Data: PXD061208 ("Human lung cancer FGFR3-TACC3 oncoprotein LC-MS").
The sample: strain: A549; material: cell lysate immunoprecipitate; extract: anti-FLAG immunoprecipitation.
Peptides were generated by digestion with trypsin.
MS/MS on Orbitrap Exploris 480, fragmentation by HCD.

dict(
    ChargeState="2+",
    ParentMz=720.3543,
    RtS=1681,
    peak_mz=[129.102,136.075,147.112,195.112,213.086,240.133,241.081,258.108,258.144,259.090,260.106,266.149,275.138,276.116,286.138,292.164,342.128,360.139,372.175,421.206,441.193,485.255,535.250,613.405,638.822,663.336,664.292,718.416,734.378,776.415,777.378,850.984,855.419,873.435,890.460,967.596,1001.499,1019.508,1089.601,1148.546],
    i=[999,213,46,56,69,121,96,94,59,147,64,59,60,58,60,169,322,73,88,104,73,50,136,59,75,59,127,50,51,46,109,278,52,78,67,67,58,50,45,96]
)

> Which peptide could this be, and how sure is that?
1. YKEELIEKMQE: high, 99%

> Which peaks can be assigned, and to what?
y2 at 276.12 | y4 at 535.25 | y5 at 664.29 | y6 at 777.38 | y7 at 890.46 | y8 at 1019.51 | y9 at 1148.55 | y10^2+ at 638.82 | b2 at 292.16 | b3 at 421.21 | b5 at 663.34 | b6 at 776.42 | y2-H2O at 258.11 | y2-NH3 at 259.09 | y7-NH3 at 873.44 | y8-H2O at 1001.50 | b2-NH3 at 275.14 | internal EEL at 372.18 | internal EELI at 485.26 | imm. Y at 136.08